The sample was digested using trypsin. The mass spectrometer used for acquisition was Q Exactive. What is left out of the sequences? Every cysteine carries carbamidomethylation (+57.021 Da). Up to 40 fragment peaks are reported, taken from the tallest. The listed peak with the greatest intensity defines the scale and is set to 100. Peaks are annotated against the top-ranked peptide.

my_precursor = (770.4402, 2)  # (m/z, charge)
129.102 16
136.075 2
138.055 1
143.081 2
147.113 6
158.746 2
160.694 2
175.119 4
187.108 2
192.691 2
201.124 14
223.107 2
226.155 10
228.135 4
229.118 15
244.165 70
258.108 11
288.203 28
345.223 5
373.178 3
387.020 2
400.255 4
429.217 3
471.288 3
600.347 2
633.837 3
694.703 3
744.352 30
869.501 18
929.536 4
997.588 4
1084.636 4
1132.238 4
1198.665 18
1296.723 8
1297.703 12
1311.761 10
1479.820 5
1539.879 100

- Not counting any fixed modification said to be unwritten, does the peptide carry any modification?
  The answer is no.

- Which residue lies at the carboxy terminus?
  Residue: lysine (K).

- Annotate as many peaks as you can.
  147.113 y1 +K, 244.165 y2 +P, 400.255 y4 +GV, 471.288 y5 +A, 869.501 y9, 997.588 y10 +K, 1084.636 y11 +S, 1198.665 y12 +N, 1311.761 y13 +L, 229.118 b2 +DL, 429.217 b8 2+, 1296.723 b13, 129.102 y1-H2O, 226.155 y2-H2O, 201.124 a2, 1539.879 precursor, 228.135 int. LN

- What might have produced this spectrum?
  DLLNSKGEVLAGVPK [99%]